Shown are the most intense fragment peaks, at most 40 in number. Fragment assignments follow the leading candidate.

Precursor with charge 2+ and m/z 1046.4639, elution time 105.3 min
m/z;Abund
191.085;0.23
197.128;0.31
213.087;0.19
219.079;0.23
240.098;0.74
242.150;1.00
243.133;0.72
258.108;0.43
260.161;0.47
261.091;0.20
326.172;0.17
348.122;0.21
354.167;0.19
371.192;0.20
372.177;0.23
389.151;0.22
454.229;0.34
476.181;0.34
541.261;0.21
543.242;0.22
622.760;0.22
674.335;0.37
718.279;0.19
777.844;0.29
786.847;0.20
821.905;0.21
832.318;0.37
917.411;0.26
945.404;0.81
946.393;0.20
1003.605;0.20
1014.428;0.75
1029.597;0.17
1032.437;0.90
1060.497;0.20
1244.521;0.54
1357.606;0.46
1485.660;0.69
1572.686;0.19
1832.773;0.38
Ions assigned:
260.161	y2
1060.497	y9
718.279	b5
832.318	b7
945.404	b8
1032.437	b9
1244.521	b11
622.760	b11++
1357.606	b12
1485.660	b13
1572.686	b14
786.847	b14++
1832.773	b16
242.150	y2-H2O
243.133	y2-NH3
371.192	y3-H2O
372.177	y3-NH3
1014.428	b9-H2O
777.844	b14-H2O++
917.411	a8
191.085	int. SM-CO
213.087	int. PD
219.079	int. SM
240.098	int. EQ-H2O
258.108	int. EQ
261.091	int. ME
326.172	int. PDL
348.122	int. SME
389.151	int. MEQ
454.229	int. PDLQ
476.181	int. QSME
541.261	int. PDLQS
Possible sequences:
  IFC[Carbamidomethyl]C[Carbamidomethyl]HGGLSPDLQSMEQI (99%)
PTMs: carbamidomethylation on C3 and carbamidomethylation on C4
Theoretical neutral mass: 2090.9224 Da
Mass error: -4.4 ppm
Share of listed intensity explained: 87%
Cleavages seen: 9 of 17

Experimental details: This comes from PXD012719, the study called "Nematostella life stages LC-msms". The sample derives from Nematostella vectensis. Digestion enzyme: trypsin. Setup: Q Exactive, HCD.